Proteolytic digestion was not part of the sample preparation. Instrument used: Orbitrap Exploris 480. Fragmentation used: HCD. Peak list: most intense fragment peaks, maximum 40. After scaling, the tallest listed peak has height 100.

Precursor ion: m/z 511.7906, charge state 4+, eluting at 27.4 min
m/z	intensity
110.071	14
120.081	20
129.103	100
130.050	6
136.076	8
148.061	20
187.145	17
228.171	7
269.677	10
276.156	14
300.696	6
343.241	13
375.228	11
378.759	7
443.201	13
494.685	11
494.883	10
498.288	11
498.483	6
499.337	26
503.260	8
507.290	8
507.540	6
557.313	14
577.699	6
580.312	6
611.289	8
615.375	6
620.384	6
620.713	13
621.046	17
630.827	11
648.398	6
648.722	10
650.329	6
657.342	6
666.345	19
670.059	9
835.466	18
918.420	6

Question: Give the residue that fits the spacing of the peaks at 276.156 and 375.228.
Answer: With a residue mass of 99.068, valine (V) matches the gap of 99.072.

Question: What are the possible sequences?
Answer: RLTKTLATIKEQNGDVKE [near certain]

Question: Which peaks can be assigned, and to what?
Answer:
130.050	y1-H2O
148.061	y1
276.156	y2
300.696	b5++
375.228	y3
499.337	b4
507.290	precursor-H2O++++
507.540	precursor-NH3++++
557.313	b15+++
630.827	y11++
657.342	y12-H2O++
666.345	y12++
835.466	b15++
918.420	y8

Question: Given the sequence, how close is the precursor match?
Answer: The error is +0.4 ppm, given a calculated m/z of 511.7904.

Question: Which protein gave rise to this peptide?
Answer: 26S proteasome non-ATPase regulatory subunit 12 (PSMD12, O00232, Homo sapiens), residues 144 to 161.

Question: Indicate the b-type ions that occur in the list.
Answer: b4, b5 and b15.

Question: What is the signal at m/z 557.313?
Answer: The signal at m/z 557.313 corresponds to b15+++, namely the first 15 residues (RLTKTLATIKEQNGD), charge 3+.